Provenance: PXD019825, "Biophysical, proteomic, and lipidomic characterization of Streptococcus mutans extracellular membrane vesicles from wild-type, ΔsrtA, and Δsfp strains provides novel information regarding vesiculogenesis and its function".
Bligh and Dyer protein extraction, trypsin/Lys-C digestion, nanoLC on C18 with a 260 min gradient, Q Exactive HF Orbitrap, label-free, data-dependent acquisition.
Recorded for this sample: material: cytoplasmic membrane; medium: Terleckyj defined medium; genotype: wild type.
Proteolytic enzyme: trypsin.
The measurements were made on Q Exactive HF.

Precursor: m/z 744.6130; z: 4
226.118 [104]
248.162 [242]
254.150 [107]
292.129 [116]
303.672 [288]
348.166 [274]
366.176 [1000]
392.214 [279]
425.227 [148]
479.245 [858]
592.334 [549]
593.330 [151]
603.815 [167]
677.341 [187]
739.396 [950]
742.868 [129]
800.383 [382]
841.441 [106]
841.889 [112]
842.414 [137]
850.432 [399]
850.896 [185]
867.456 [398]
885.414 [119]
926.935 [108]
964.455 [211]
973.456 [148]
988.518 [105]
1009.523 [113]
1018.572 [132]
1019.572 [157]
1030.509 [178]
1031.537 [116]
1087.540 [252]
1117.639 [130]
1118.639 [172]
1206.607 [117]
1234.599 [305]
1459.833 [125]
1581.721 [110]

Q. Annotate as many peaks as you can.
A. {"248.16": "y2", "392.21": "y4", "479.25": "y5", "592.33": "y6", "739.40": "y7", "867.46": "y8", "1030.51": "y9", "1087.54": "y10", "366.18": "b3", "603.82": "b10^2+", "742.87": "b12^2+", "800.38": "b13^2+", "973.46": "b17^2+", "850.43": "y8-NH3", "425.23": "y8-H2O^2+", "348.17": "b3-H2O", "964.46": "b17-H2O^2+", "292.13": "YQ internal"}

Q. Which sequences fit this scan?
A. DIHPEYRPVVFMDTSTGYQFLSGSTK
Reliability: secure, 99%
Also possible: -

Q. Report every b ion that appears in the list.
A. b3, b10, b12, b13 and b17.

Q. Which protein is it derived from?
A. Large ribosomal subunit protein bL31B (rpmE2, Q8DTN5), residues 4 to 29.

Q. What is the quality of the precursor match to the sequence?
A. The expected m/z is 744.6116, making the error +1.9 ppm.

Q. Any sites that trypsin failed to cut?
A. Zero missed sites.